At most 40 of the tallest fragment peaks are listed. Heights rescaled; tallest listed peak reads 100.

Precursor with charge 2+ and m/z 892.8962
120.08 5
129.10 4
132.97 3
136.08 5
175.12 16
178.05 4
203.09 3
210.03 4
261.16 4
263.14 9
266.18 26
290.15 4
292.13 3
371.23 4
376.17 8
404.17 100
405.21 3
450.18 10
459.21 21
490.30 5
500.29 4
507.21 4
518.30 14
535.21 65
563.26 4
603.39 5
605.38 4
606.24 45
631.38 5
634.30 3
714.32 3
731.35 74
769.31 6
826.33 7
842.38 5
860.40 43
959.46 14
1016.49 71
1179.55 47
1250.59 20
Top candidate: C(pyrocam)FLMAYGVEPALC(cam)DR - 70%
Observed mass: 1783.778 Da
Fragment annotation: 175.12: y1; 290.15: y2; 450.18: y3; 563.26: y4; 634.30: y5; 731.35: y6; 860.40: y7; 959.46: y8; 1016.49: y9; 1179.55: y10; 1250.59: y11; 404.17: b3; 535.21: b4; 606.24: b5; 769.31: b6; 826.33: b7; 714.32: y6-17; 842.38: y7-18; 376.17: a3; 507.21: a4; 203.09: internal MA; 261.16: internal FL; 292.13: internal AYG; 120.08: imm F; 136.08: imm Y

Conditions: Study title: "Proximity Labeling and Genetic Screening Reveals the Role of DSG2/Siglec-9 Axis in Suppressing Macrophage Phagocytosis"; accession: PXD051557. The material is from Homo sapiens. Experimental condition: strain: A375 melanoma cell line; material: cells; extract: streptavidin enrichment of biotinylated proteins. Digestion was done with trypsin. Acquired on Q Exactive with HCD.